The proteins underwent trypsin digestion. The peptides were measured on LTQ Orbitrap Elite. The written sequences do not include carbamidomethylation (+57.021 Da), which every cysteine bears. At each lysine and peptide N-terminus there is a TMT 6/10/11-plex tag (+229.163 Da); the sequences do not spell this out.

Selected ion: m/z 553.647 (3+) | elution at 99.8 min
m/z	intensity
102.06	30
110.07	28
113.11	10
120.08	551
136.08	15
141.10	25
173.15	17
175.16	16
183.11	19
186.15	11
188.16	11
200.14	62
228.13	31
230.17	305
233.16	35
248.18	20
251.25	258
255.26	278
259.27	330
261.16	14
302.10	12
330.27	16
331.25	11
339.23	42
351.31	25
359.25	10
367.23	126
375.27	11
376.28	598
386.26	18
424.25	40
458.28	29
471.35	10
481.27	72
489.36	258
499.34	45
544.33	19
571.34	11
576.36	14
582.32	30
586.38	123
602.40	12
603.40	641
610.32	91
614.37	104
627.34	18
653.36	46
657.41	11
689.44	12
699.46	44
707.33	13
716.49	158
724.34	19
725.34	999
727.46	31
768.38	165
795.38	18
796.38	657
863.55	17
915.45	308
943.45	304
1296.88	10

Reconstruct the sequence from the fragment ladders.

The neutral mass calculated from the precursor m/z 553.647 and charge 3+ is 1657.919 Da.

y-ion ladder, read starting at the C-terminus, from H2O plus a proton (19.018):
y1 376.28: +357.26 = K(+229.16)
y2 489.36: +113.08 = L/I
y3 603.40: +114.04 = N
y4 716.49: +113.09 = L/I
y5 863.55: +147.06 = F
Subtract the last y ion from the whole peptide (MH+): 795.38 = a gap, left open

Starting from a proton (1.007), the b series reads from the N-terminus:
b1 367.23: +366.22 = H with the terminal +229.16
b2 424.25: +57.02 = G
b3 481.27: +57.02 = G
b4 610.32: +129.05 = E
b5 725.34: +115.02 = D
b6 796.38: +71.04 = A
b7 943.45: +147.07 = F

The peptide HGGEDAFINIK is the match, with a theoretical mass of 1657.919 Da. Caveat: nothing in these steps tells L from I.

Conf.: very high, 99%
Fragment ions:
imm. E	102.06
imm. H	110.07
imm. F	120.08
internal-IN-CO	200.14
internal-IN	228.13
whole tag	230.17
internal-FI-CO	233.16
internal-FI	261.16
internal-GED	302.10
a1	339.23
y1-NH3	359.25
b1	367.23
y1	376.28
b2	424.25
y2-H2O	471.35
b3	481.27
y2	489.36
a4	582.32
y3-NH3	586.38
y3	603.40
b4	610.32
y4-NH3	699.46
b5-H2O	707.33
y4	716.49
b5	725.34
a6	768.38
b6	796.38
y5	863.55
a7	915.45
b7	943.45